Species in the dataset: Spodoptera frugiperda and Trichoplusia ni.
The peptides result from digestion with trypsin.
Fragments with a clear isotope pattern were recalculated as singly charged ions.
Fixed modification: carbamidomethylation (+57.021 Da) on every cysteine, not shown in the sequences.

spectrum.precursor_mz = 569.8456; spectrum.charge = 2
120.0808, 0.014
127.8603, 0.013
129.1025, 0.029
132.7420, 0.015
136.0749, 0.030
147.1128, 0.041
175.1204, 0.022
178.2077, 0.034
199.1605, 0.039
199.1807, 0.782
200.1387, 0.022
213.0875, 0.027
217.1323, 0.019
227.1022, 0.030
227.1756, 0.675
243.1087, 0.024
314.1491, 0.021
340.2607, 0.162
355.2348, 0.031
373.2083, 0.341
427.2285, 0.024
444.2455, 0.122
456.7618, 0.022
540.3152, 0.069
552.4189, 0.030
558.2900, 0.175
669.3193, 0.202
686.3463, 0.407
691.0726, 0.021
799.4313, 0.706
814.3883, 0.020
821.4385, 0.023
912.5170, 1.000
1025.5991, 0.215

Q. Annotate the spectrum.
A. 147.11 = y(1); 373.21 = y(3); 444.25 = y(4); 558.29 = y(5); 686.35 = y(6); 799.43 = y(7); 912.52 = y(8); 456.76 = y(8)^2; 1025.60 = y(9); 227.18 = b(2); 340.26 = b(3); 129.10 = y(1)-H2O; 669.32 = y(6)-NH3; 199.18 = a(2); 227.10 = internal PE; 243.11 = internal QN; 355.23 = internal LIQ; 427.23 = internal IQNA

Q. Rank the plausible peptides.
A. ILLIQNAPEK, probability 0.99

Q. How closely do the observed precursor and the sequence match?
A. Error +0.8 ppm vs. calculated m/z 569.8452.

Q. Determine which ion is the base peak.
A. m/z 912.5170 is labelled y(8), which refers to the last 8 residues (LIQNAPEK), charge 1+.

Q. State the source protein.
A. SFRICE_012359 (LOC118281654, A0A2H1V2M6, Spodoptera frugiperda), residues 198 to 207 (shared; other genes: 1).

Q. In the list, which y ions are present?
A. y1, y3, y4, y5, y6, y7, y8 and y9.